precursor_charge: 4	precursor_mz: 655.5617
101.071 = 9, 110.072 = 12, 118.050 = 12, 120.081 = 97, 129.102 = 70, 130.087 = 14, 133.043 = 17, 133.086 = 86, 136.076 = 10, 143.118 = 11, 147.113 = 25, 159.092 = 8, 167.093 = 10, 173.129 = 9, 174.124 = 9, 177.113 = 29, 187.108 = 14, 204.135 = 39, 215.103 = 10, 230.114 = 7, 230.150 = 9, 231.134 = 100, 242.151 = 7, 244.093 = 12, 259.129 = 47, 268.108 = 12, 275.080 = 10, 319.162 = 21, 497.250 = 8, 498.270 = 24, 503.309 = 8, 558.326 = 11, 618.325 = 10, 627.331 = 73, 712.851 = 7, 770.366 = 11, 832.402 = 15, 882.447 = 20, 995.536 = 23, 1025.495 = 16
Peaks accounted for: 147.113 y1, 204.135 y2, 319.162 y3, 712.851 y12++, 770.366 y13++, 230.150 b2, 558.326 b5, 832.402 b7, 129.102 y1-H2O, 130.087 y1-NH3, 187.108 y2-NH3, 242.151 int(GAL), 244.093 int(DGA), 101.071 imm(Q), 110.072 imm(H), 120.081 imm(F), 133.043 imm(C(cam)), 159.092 imm(W)
Putative peptide: KTQTVC[Carbamidomethyl]NFTDGALVQH[Carbamidomethyl]QEWDGK, very low, 30%; alternatively KTQTVC[Carbamidomethyl]NFTDGALVQHQE[Carbamidomethyl]WDGK, very low, 5%; alternatively none of these, medium, 65%
Measured neutral mass: 2618.218 Da

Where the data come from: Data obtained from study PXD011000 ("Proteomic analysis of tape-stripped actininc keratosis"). Sample from Homo sapiens. Sample details: material: skin stratum corneum (tape strip); clinical group: actinic keratosis lesion. Proteolysis: trypsin. Instrument used: Q Exactive. Fragmentation used: HCD.